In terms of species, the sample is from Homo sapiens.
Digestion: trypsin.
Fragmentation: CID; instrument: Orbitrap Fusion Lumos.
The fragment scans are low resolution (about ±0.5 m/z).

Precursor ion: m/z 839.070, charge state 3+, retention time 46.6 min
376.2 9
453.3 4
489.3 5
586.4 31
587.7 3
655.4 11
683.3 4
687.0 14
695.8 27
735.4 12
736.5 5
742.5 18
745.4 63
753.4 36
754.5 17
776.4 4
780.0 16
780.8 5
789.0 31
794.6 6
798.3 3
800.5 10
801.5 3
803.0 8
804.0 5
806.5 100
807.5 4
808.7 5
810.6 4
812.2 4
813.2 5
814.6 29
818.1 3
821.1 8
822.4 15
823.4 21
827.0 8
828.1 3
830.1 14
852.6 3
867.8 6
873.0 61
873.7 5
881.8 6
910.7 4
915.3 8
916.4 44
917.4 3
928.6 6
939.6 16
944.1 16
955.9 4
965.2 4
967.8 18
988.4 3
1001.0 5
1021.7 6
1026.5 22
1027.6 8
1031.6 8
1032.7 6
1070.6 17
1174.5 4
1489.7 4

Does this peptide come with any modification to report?
Yes, it is modified: a TMT 6/10/11-plex tag on the N-terminus, phosphorylation on S16 and a TMT 6/10/11-plex tag on K19.

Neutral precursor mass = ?
2514.188 Da; that is (m/z − 1.00728) times 3.

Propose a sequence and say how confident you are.
(tmt)-NHSDSSTSESEVSSVS(ph)PLK(tmt) [0.98]

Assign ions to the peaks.
y(1) +K(tmt): 376.2
y(2) +L: 489.3
y(3) +P: 586.4
y(4) +S(ph): 753.4
y(5) +V: 852.6
y(6) +S: 939.6
y(7) +S: 1026.5
y(13) 2+: 830.1
b(4): 683.3
b(9): 1174.5
b(9) 2+: 587.7
b(11) 2+ +SE: 695.8
b(12) +V: 1489.7
b(12) 2+: 745.4
b(13) 2+ +S: 789.0
b(15) 2+ +SV: 881.8
b(18) 2+ +S(ph)PL: 1070.6
y(4)-H3PO4: 655.4
y(4)-H2O: 735.4
y(7)-H3PO4: 928.6
y(13)-H2O 2+: 821.1
b(14)-H2O 2+: 823.4
b(16)-H3PO4 2+: 916.4
b(18)-H3PO4 2+: 1021.7
a(2): 453.3
b(11)-H2O 2+ or y(11)-H3PO4 2+: 687.0
b(15)-H2O 2+ or y(14) 2+: 873.0
parent-H3PO4 3+: 806.5
y(4)-H2O isotope: 736.5

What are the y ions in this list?
y1, y2, y3, y4, y5, y6, y7 and y13.

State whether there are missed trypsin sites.
The peptide contains none.

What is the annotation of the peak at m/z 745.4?
That peak, m/z 745.4, is b(12) 2+: the first 12 residues (NHSDSSTSESEV), charge 2+.

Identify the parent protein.
Serine/threonine-protein phosphatase 4 regulatory subunit 2 (PPP4R2, Q9NY27), residues 211 to 229.